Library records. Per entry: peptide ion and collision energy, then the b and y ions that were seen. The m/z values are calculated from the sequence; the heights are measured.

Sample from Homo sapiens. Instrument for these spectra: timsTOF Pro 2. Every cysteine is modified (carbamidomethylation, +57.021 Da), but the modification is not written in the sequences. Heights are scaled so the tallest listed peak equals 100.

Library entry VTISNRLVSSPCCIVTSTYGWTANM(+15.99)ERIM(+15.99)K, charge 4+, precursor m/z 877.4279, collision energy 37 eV
<pre>
401.239|28% "b4"
442.272|81% "b8++"
485.788|55% "b9++"
515.282|37% "b5"
577.830|54% "b11++"
656.313|54% "y10++"
657.845|49% "b12++"
671.383|35% "b6"
684.824|30% "y11++"
737.861|39% "b13++"
766.355|36% "y12++"
784.468|29% "b7"
794.403|34% "b14++"
816.879|40% "y13++"
860.395|78% "y14++"
883.536|100% "b8"
894.461|41% "b16++"
910.919|61% "y15++"
953.454|42% "y7"
960.453|69% "y16++"
970.568|39% "b9"
988.501|51% "b18++"
1016.995|34% "y17++"
1057.600|77% "b10"
1097.010|8% "y18++"
1098.543|44% "b20++"
1125.539|25% "y9"
1177.026|30% "y19++"
1225.552|26% "y20++"
1242.107|32% "b22++"
1269.068|44% "y21++"
1311.618|47% "y10"
</pre>

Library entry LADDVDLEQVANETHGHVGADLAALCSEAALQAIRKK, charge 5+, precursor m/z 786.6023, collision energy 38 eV
<pre>
185.128|15% "b2"
275.208|35% "y2"
300.155|38% "b3"
415.182|74% "b4"
428.790|25% "y7++"
431.309|14% "y3"
464.309|11% "y8++"
499.827|22% "y9++"
514.251|84% "b5"
544.393|30% "y4"
564.348|21% "y10++"
607.864|26% "y11++"
615.430|46% "y5"
629.278|72% "b6"
687.880|71% "y12++"
742.362|46% "b7"
743.489|39% "y6"
744.422|40% "y13++"
779.940|69% "y14++"
815.459|79% "y15++"
854.395|10% "b16++"
856.573|41% "y7"
871.404|27% "b8"
872.001|17% "y16++"
922.924|14% "b17++"
927.610|42% "y8"
929.514|22% "y17++"
965.033|21% "y18++"
972.458|13% "b18++"
993.544|100% "y19++"
998.647|41% "y9"
999.463|51% "b9"
1036.488|11% "b20++"
1043.078|58% "y20++"
1094.001|36% "b21++"
1098.531|17% "b10"
1111.607|19% "y21++"
1127.690|11% "y10"
1140.118|35% "y22++"
1150.543|13% "b22++"
1169.568|15% "b11"
1186.062|21% "b23++"
1208.648|9% "y23++"
1214.722|26% "y11"
1221.580|16% "b24++"
1259.171|5% "y24++"
1278.122|20% "b25++"
1283.611|9% "b12"
1323.693|7% "y25++"
1358.138|3% "b26++"
1374.752|10% "y12"
1412.654|9% "b13"
1416.233|10% "y27++"
1487.836|14% "y13"
1558.873|20% "y14"
1629.911|4% "y15"
</pre>

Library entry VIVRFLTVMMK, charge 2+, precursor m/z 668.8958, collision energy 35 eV
<pre>
278.153|68% "y2"
409.194|83% "y3"
468.329|50% "b4"
508.262|41% "y4"
609.310|66% "y5"
615.398|35% "b5"
722.394|70% "y6"
728.482|94% "b6"
829.529|93% "b7"
869.462|67% "y7"
928.598|100% "b8"
1059.638|76% "b9"
1124.632|60% "y9"
1190.679|71% "b10"
</pre>

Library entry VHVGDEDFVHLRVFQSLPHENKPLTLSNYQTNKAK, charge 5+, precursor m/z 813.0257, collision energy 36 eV
<pre>
218.150|41% "y2"
237.135|78% "b2"
336.203|42% "b3"
508.251|21% "b5"
561.336|18% "y5"
568.262|74% "b10++"
583.812|51% "y10++"
634.336|79% "y11++"
637.294|16% "b6"
689.394|100% "y6"
752.321|30% "b7"
852.457|42% "y7"
860.473|48% "y15++"
933.468|75% "b16++"
966.500|21% "y8"
998.458|21% "b9"
1042.050|49% "y18++"
1053.532|55% "y9"
1135.517|51% "b10"
1166.616|46% "y10"
1267.664|5% "y11"
1279.672|54% "y22++"
</pre>